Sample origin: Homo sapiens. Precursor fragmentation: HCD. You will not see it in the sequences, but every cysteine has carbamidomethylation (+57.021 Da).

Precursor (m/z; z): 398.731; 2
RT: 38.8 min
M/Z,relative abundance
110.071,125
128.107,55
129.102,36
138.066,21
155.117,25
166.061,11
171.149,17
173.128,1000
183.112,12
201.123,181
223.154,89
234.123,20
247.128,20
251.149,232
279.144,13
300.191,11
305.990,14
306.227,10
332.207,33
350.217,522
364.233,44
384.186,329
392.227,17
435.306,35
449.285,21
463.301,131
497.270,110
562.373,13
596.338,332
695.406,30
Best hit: TVVLHID [firm]
Calculated monoisotopic mass: 795.4491 Da
Share of listed intensity explained: 91%
Source protein: Armadillo repeat-containing protein 1 (ARMC1, Q9NVT9)
Position in protein: 144-150
Organism: Homo sapiens
Ion assignments:
y2 +ID	247.13
y3 +H	384.19
y4 +L	497.27
y5 +V	596.34
y6 +V	695.41
b2 +TV	201.12
b3 +V	300.19
b2-H2O	183.11
a2	173.13
int LH-CO	223.15
int LH	251.15
int VLH	350.22
int LHI	364.23
int VVLH	449.29
int VLHI	463.30
imm(H)	110.07